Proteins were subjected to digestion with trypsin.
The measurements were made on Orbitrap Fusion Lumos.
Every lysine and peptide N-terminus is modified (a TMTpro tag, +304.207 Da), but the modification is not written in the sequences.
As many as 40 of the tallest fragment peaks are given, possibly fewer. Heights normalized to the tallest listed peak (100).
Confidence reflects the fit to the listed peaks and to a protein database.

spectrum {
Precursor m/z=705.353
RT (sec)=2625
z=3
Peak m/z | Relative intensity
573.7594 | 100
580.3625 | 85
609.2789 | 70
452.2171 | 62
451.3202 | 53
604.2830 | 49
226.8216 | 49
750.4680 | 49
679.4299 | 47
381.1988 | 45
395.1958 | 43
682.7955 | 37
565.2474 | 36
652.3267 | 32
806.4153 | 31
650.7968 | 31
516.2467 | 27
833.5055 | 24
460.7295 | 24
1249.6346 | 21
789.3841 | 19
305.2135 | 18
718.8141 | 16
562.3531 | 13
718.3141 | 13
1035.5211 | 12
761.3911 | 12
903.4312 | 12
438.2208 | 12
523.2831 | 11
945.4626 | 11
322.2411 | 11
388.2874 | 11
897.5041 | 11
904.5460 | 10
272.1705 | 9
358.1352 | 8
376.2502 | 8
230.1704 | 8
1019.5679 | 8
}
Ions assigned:
573.7594  b6^2
580.3625  y2
609.2789  b7^2
452.2171  b4^2
451.3202  y1
750.4680  y4
679.4299  y3
395.1958  b3^2
682.7955  b8^2
565.2474  b6-17^2
652.3267  b2
516.2467  b5^2
833.5055  y5-64
789.3841  b3
305.2135  cleaved tag
718.8141  b9^2 isotope
562.3531  y2-18
718.3141  b9^2
761.3911  a3
903.4312  b4
523.2831  b1
897.5041  y5
904.5460  y6-64
358.1352  internal NQD
1019.5679  y7-64
Best candidate: W(+31.99)EHNQDAM(+15.99)AVEK
Estimated confidence: 90%
Mods: dioxidation on W1 and oxidation on M8
Molecular formula: C78[13C]14H142N20[15N]4O30S
Bond coverage: 11 of 11
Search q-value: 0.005
Measured neutral mass: 2113.037 Da